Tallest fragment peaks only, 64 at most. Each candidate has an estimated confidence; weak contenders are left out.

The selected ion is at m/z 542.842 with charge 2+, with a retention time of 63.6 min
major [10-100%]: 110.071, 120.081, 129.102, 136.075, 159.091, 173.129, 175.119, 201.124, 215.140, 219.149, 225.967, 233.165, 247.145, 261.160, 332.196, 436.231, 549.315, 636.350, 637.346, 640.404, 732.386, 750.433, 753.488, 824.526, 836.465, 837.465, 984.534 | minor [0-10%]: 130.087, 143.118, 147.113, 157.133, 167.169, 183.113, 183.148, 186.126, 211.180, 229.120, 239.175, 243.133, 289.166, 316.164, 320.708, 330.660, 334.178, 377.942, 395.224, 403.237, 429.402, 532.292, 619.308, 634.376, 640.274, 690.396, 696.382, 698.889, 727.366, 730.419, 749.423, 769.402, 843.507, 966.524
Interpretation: FLALPPLSVK
Probability correct: 90%
PTMs: none
Formula: C54H89N11O12
Theoretical neutral mass: 1083.6692 Da
Backbone bonds with an ion: 4 of 9
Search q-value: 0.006
Observed mass: 1083.669 Da
Matched peaks: 120.081: Imm-F, 129.102: y1-H2O, 130.087: y1-NH3, 147.113: y1, 233.165: a2, 261.160: b2, 320.708: y6++, 332.196: b3, 640.404: y6, 753.488: y7, 824.526: y8

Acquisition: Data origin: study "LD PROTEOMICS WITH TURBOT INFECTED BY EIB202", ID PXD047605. Source organism: Scophthalmus maximus. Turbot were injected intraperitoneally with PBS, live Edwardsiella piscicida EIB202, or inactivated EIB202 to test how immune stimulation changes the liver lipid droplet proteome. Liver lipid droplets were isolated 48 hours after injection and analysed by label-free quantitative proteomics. Recorded for this sample: material: liver lipid droplets; time: 48 hours post-injection; treatment: PBS injection (control). Protease for the digest: trypsin. Instrument = Q Exactive HF; fragmentation = HCD.